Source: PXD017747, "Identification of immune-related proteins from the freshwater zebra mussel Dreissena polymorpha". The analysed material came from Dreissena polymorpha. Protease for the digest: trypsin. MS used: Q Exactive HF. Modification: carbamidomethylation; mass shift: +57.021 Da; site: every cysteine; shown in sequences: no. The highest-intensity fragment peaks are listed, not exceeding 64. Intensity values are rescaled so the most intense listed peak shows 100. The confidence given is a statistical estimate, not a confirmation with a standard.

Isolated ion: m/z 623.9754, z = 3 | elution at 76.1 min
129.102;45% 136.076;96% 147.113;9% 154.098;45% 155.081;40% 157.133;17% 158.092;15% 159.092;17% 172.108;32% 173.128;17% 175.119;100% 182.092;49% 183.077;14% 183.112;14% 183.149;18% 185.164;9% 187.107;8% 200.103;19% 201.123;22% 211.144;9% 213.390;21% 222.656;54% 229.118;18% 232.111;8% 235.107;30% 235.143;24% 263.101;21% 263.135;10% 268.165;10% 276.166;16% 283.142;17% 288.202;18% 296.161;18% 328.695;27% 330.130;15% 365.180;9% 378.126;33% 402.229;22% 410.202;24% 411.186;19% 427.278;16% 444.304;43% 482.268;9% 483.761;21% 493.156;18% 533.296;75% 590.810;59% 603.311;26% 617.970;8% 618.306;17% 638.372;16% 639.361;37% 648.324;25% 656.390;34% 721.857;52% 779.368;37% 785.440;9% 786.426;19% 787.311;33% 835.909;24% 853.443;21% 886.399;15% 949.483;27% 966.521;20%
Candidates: {"QALDFDDVYFPDLRR": "very high, 99%"}
PTMs: none
Molecular formula: C85H124N22O26
Calculated monoisotopic mass: 1868.9057 Da
Bonds covered: 11 of 14
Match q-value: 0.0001
Protein: VWFA domain-containing protein (DPMN_110433, A0A9D4KCK5)
Location: 568-582
Measured neutral mass: 1868.904 Da
Residues the ladder does not order: Q1-A2, P11-D12, L13-R14
Peak annotations: immonium Y at 136.08, y1-NH3 at 158.09, a2 at 172.11, y1 at 175.12, b2-H2O at 182.09, b2-NH3 at 183.08, b2 at 200.10, internal-LD-CO at 201.12, y3²⁺ at 222.66, internal-LD at 229.12, internal-DF-CO at 235.11, internal-DF at 263.10, b3-NH3 at 296.16, y5²⁺ at 328.70, internal-DDV at 330.13, y6²⁺ at 402.23, b4-H2O at 410.20, b4-NH3 at 411.19, y3-NH3 at 427.28, y3 at 444.30, y7²⁺ at 483.76, internal-DFDD at 493.16, y8²⁺ at 533.30, y9²⁺ at 590.81, precursor-H2O³⁺ at 617.97, precursor-NH3³⁺ at 618.31, y5-H2O at 638.37, y5-NH3 at 639.36, y10²⁺ at 648.32, y5 at 656.39, y11²⁺ at 721.86, y12²⁺ at 779.37, y6-H2O at 785.44, y6-NH3 at 786.43, y13²⁺ at 835.91, b8-H2O at 886.40, y7-NH3 at 949.48, y7 at 966.52